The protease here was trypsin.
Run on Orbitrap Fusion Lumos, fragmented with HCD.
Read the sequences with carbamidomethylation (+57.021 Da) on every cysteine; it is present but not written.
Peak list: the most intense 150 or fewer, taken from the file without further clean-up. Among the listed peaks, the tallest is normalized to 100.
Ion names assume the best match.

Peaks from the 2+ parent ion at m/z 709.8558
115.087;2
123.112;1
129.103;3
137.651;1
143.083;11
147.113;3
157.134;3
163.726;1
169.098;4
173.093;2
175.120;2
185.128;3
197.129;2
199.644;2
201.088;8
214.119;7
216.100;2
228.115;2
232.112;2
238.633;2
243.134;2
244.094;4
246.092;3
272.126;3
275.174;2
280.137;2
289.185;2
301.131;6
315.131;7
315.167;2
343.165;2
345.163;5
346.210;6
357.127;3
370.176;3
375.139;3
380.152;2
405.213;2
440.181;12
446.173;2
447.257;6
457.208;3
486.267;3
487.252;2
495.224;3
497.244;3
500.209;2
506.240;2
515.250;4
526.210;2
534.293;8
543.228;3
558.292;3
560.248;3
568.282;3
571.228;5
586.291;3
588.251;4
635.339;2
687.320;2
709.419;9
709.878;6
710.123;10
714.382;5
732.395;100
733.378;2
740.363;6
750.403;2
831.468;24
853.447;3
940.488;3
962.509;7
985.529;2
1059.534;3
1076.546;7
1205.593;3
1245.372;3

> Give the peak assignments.
147.113: y1 +K
289.185: y3 +AA
346.210: y4 +G
447.257: y5 +T
534.293: y6 +S
635.339: y7 +T
732.395: y8 +P
831.468: y9 +V
962.509: y10 +M
1076.546: y11 +N
1205.593: y12 +Q(deam)
143.083: b2 +AA
214.119: b3 +A
343.165: b4 +Q(deam)
457.208: b5 +N
588.251: b6 +M
687.320: b7 +V
129.103: y1-H2O
714.382: y8-H2O
1059.534: y11-NH3
440.181: b5-NH3
571.228: b6-NH3
115.087: a2
315.167: a4
173.093: internal AQ(deam)-CO
197.129: internal VP
201.088: internal AQ(deam)
216.100: internal Q(deam)N-CO
244.094: internal Q(deam)N
246.092: internal NM
272.126: internal AAQ(deam)
315.131: internal AQ(deam)N
345.163: internal NMV
375.139: internal Q(deam)NM
446.173: internal AQ(deam)NM
515.250: internal PTSTGA

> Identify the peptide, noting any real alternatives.
AAAQ(deam)NMVPTSTGAAK 0.99

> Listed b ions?
b2, b3, b4, b5, b6 and b7.

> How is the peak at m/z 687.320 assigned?
The annotation at m/z 687.320 is b7, which stands for the first 7 residues (AAAQNMV), charge 1+.

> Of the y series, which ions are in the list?
y1, y3, y4, y5, y6, y7, y8, y9, y10, y11 and y12.